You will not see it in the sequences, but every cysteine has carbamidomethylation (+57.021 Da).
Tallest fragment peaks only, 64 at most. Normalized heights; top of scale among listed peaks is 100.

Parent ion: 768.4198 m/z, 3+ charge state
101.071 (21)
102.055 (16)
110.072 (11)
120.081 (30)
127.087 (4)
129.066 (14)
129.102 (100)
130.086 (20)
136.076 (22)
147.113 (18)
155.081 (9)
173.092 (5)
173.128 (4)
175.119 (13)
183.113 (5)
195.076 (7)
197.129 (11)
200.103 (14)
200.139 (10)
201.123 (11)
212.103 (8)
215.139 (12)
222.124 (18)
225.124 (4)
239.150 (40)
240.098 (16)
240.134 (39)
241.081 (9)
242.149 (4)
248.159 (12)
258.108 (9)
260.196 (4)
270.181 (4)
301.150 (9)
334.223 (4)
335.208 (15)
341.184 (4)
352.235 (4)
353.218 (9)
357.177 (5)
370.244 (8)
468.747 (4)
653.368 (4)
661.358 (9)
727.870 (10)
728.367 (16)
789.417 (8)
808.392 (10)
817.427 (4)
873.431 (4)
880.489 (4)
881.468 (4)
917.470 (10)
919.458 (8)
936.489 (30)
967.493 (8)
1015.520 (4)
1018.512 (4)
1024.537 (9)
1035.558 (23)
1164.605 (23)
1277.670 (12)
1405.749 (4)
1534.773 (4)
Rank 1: QKLTAQVEQLEVFQREQTK
Posterior probability: 99%
Alternative assignments: n/a
Modifications: none
Formula: C100H167N29O33
Calculated monoisotopic mass: 2302.2281 Da
Precursor error: +4.1 ppm
Cleavages seen: 13 of 18
Protein: Nuclear mitotic apparatus protein 1 (NUMA1, Q14980)
Protein positions: 1531-1549
Protein's organism: Homo sapiens
Order not shown by the fragments: Q1-L3, T4-A5, R15-Q17
Fragment matches: a1 = 101.071, imm. E = 102.055, b2-H2O++ = 120.081, y1-H2O = 129.102, y1-NH3 = 130.086, y1 = 147.113, int TA-H2O = 155.081, int TA = 173.092, int LT-H2O = 197.129, int AQ = 200.103, int LT = 215.139, b2-H2O = 239.150, int EQ-H2O = 240.098, b2-NH3 = 240.134, int QL = 242.149, y2 = 248.159, int EQ = 258.108, int TAQ = 301.150, b3-H2O = 352.235, b3-NH3 = 353.218, int QVE = 357.177, b3 = 370.244, y7++ = 468.747, b6-NH3 = 653.368, y5 = 661.358, y6 = 789.417, y13++ = 817.427, b8-H2O = 880.489, y14++ = 881.468, y7-NH3 = 919.458, y7 = 936.489, y16++ = 967.493, y17-NH3++ = 1015.520, y8-NH3 = 1018.512, y8 = 1035.558, y9 = 1164.605, y10 = 1277.670, y11 = 1405.749, y12 = 1534.773

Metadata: The biological source of the sample is Homo sapiens. The sample: material: primary fibroblasts; treatment: untreated control; extract: nuclear protein fraction; method: LC-MS/MS Q Exactive, data-dependent, label-free. Protease for the digest: trypsin. Which fragmentation method? HCD.